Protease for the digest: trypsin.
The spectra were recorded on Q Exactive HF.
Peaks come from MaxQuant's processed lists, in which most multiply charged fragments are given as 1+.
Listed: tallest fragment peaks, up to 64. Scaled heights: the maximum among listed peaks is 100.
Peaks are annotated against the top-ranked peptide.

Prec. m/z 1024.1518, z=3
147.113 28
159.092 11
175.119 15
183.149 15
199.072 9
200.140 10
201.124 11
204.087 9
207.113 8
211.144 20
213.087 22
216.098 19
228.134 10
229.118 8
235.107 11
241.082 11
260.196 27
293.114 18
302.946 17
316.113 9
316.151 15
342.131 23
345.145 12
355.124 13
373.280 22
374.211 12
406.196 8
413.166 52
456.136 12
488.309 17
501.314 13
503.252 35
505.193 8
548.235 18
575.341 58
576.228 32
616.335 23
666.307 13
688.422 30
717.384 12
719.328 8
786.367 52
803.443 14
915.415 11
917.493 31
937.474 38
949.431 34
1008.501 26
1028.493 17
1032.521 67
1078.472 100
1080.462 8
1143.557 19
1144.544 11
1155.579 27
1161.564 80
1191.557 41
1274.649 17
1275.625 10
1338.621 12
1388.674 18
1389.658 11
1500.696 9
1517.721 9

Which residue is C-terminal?
Lysine (K)

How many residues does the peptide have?
Peptide length = 26 residues.

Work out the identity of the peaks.
y(1) +K 147.11
y(2) +L 260.20
y(3) +I 373.28
y(4) +D 488.31
y(5) +S 575.34
y(6) +I 688.42
y(7) +D 803.44
y(8) +N 917.49
y(9) +D 1032.52
y(10) +E 1161.56
y(11) +L 1274.65
y(12) +N 1388.67
y(13) +E 1517.72
b(4) 505.19
b(5) +A 576.23
b(7) +PL 786.37
b(8) +Y 949.43
b(9) +E 1078.47
b(10) +I 1191.56
b(11) +F 1338.62
y(10)-H2O 1143.56
y(10)-NH3 1144.54
y(13)-NH3 1500.70
a(5) 548.24
PL-CO internal 183.15
NL-CO internal 200.14
IS internal 201.12
FS-CO internal 207.11
PL internal 211.14
PD internal 213.09
SQ internal 216.10
NL internal 228.13
DI internal 229.12
FS internal 235.11
YE internal 293.11
DEA internal 316.11
DIS internal 316.15
PDE internal 342.13
LYE internal 406.20
PDEA internal 413.17
PLYE internal 503.25
PLYEI internal 616.34

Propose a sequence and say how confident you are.
YPDEAPLYEIFSQENLEDNDISDILK (99%)